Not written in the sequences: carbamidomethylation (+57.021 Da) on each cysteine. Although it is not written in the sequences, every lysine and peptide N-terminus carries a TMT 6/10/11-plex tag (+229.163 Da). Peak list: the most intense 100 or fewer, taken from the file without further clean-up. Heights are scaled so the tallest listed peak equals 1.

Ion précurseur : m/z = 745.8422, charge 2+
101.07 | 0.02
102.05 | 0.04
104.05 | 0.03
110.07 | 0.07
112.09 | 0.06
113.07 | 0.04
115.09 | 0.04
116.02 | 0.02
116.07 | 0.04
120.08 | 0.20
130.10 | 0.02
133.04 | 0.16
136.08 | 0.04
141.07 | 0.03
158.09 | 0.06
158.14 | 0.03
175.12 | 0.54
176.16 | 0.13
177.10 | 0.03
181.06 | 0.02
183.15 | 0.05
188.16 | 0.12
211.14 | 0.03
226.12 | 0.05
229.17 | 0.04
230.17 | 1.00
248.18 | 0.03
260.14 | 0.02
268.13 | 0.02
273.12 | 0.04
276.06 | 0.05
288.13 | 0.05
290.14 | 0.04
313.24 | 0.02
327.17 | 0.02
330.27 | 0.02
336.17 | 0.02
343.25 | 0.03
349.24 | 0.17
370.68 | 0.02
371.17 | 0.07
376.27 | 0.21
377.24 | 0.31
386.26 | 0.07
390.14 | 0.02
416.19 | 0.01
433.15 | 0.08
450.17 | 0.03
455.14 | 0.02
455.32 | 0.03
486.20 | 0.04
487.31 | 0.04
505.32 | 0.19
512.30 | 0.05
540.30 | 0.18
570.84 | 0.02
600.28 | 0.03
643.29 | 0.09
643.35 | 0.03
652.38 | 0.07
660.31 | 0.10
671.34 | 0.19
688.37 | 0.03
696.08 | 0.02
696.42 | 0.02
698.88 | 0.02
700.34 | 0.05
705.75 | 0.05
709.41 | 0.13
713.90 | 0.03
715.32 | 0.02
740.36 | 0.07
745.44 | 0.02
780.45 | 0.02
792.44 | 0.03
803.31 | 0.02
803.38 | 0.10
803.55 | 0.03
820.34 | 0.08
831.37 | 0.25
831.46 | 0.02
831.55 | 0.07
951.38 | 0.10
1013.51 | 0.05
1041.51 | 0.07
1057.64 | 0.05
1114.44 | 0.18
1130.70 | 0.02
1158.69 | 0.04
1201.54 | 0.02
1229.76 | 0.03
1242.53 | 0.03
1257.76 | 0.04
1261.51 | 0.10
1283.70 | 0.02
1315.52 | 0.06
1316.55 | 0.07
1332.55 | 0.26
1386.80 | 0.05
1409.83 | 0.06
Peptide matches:
  FYMCPLCDR (99%)
Theoretical neutral mass: 1489.6719 Da | Share of listed intensity explained: 58% | Bond coverage: 7 of 8 | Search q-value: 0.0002 | Precursor neutral mass: 1489.670 Da | Order not fixed by the main ion series: P5-L6
Fragment ions: 104.05 [imm(M)], 112.09 [imm(R-17)], 120.08 [imm(F)], 133.04 [imm(C(cam))], 136.08 [imm(Y)], 158.09 [y1-17], 175.12 [y1], 230.17 [cleaved tag], 273.12 [y2-17], 290.14 [y2], 349.24 [a1], 371.17 [int. CPL], 377.24 [b1], 433.15 [y3-17], 450.17 [y3], 455.14 [int. YMC], 486.20 [int. PLCD], 512.30 [a2], 540.30 [b2], 643.29 [y5-17], 643.35 [a3], 660.31 [y5], 671.34 [b3], 803.31 [y6-17], 803.38 [a4], 820.34 [y6], 831.37 [b4], 951.38 [y7], 1013.51 [a6], 1041.51 [b6], 1114.44 [y8], 1201.54 [b7], 1316.55 [b8]

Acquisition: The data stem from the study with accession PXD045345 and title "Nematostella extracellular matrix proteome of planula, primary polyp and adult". Species: Nematostella vectensis. Experimental condition: material: decellularized mesoglea (extracellular matrix). The protease used was trypsin. Instrument: Q Exactive.